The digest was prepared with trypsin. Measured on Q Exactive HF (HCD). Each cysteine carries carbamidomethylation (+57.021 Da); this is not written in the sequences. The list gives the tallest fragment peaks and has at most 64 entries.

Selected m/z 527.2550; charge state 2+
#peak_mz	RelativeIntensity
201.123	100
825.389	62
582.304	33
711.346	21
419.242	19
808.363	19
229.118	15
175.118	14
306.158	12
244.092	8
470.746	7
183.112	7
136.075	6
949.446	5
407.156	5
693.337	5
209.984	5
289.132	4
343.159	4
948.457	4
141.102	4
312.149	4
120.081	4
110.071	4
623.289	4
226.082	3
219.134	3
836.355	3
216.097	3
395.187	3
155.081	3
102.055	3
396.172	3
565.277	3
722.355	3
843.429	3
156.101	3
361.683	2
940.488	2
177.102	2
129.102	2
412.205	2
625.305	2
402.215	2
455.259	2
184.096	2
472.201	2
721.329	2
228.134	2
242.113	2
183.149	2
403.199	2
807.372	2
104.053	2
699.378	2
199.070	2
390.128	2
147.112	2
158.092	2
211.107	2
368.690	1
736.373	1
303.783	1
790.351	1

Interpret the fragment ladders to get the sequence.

The precursor at m/z 527.2550 with charge 2+ has a neutral mass of 1052.495 Da.

In the y series, reading runs from the C-terminus and begins at water plus a proton (19.018):
y1 175.118: +156.100 = R
y2 306.158: +131.040 = M
y3 419.242: +113.084 = L/I
y4 582.304: +163.062 = Y
y5 711.346: +129.042 = E
y6 825.389: +114.043 = N
Beyond the last y ion, up to the whole peptide (MH+): 228.11 = tentatively D + L/I, or E + V, order unknown

b series, read from the N-terminus, starting from a proton (1.007):
b2 229.118: +228.111 = tentatively D + L/I, or E + V, or M + P, order unknown
b3 343.159: +114.041 = N
b4 472.201: +129.042 = E

From these steps alone: <gap 228.111>NEYLMR. Any L could be I.

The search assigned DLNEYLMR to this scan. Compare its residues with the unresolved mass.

228.111: DL, 228.111 by calculation
Calculated mass 1052.496 Da; observed 1052.495 Da.

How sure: almost certain
Ions assigned: 201.123: a2 | 825.389: y6 | 582.304: y4 | 711.346: y5 | 419.242: y3 | 808.363: y6-NH3 | 229.118: b2 | 175.118: y1 | 306.158: y2 | 244.092: NE internal | 136.075: imm. Y | 407.156: NEY internal | 693.337: y5-H2O | 289.132: y2-NH3 | 343.159: b3 | 226.082: NE-H2O internal | 216.097: NE-CO internal | 102.055: imm. E | 565.277: y4-NH3 | 402.215: y3-NH3 | 472.201: b4 | 228.134: LN internal | 807.372: y6-H2O | 104.053: imm. M | 158.092: y1-NH3 | 211.107: b2-H2O